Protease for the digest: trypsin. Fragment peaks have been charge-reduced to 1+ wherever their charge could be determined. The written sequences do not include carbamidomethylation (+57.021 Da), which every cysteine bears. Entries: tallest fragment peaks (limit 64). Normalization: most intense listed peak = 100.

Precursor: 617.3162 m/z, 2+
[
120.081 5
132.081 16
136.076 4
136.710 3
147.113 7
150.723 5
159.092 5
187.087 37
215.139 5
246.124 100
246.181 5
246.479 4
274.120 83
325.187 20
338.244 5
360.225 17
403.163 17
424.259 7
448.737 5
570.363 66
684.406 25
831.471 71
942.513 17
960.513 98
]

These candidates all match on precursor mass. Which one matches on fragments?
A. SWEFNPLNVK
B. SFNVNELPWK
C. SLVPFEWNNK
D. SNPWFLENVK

Candidate A. The counts of b and y ions that match are 9 for A, 1 for B, 1 for C and 3 for D.

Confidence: 99%
Fragment annotation: 120.081 Imm-F | 147.113 y1 | 159.092 Imm-W | 246.124 a2 | 246.181 y2 | 274.120 b2 | 325.187 internal NPL | 360.225 y3 | 403.163 b3 | 424.259 internal PLNV | 570.363 y5 | 684.406 y6 | 831.471 y7 | 942.513 y8-H2O | 960.513 y8